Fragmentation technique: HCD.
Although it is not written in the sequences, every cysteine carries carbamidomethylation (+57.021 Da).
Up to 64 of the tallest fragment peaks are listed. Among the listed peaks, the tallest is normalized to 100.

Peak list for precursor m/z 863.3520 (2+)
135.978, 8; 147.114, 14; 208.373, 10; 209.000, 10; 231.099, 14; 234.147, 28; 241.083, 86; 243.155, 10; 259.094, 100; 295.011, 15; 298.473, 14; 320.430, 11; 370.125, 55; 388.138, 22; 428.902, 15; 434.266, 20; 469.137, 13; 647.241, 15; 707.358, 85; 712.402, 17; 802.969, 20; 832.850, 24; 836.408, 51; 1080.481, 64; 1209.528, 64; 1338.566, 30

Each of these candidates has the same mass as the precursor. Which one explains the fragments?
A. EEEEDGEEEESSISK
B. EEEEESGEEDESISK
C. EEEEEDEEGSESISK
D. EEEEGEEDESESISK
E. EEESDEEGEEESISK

Answer: C
Tally of matched b and y ions: 7 for A, 8 for B, 10 for C, 7 for D and 6 for E.

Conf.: very strong, 99%
Assignments: 147.11 is y1; 231.10 is a2; 234.15 is y2; 241.08 is b2-H2O; 259.09 is b2; 370.13 is b3-H2O; 388.14 is b3; 434.27 is y4; 707.36 is y7; 836.41 is y8; 1080.48 is y10; 1209.53 is y11; 1338.57 is y12